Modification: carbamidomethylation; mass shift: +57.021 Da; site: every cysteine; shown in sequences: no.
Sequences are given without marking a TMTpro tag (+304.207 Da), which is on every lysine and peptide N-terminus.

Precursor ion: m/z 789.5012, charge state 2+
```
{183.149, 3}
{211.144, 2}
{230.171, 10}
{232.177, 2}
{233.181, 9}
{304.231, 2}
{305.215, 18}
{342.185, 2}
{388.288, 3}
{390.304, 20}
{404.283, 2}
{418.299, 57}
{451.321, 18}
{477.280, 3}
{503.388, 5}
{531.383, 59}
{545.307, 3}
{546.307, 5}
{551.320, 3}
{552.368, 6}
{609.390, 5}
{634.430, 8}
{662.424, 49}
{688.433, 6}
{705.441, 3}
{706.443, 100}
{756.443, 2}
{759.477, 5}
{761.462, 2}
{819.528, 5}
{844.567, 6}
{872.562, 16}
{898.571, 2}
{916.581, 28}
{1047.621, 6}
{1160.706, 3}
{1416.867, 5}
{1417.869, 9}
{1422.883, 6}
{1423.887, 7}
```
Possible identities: {"LLMPLPGTK": 0.99}
Monoisotopic mass: 1576.9872 Da
Precursor error: +0.4 ppm
Cleavages seen: 8 of 8
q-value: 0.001
Observed mass: 1576.988 Da
Peptide ends: one end was not made by the enzyme
Stretches of unproven order: none
Peaks accounted for:
| m/z | ion |
|---|---|
| 183.15 | int. PL-28 |
| 211.14 | int. PL |
| 305.22 | intact tag |
| 342.19 | int. LMP |
| 390.30 | a1 |
| 418.30 | b1 |
| 451.32 | y1 |
| 503.39 | a2 |
| 531.38 | b2 |
| 552.37 | y2 |
| 609.39 | y3 |
| 634.43 | a3 |
| 662.42 | b3 |
| 688.43 | y4-18 |
| 706.44 | y4 |
| 759.48 | b4 |
| 819.53 | y5 |
| 844.57 | a5 |
| 872.56 | b5 |
| 898.57 | y6-18 |
| 916.58 | y6 |
| 1047.62 | y7 |
| 1160.71 | y8 |

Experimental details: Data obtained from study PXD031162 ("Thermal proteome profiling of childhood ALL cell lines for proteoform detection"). Sample origin: Homo sapiens. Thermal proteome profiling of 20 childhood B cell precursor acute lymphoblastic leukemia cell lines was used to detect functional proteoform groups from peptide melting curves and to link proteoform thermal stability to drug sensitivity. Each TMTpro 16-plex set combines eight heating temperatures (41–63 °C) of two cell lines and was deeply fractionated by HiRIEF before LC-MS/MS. Sample details: material: cells; health: childhood B cell precursor acute lymphoblastic leukemia; extract: soluble protein after heat treatment; fraction: 56. The peptides result from digestion with trypsin. For these measurements the instrument was Q Exactive HF and fragmentation was done by HCD.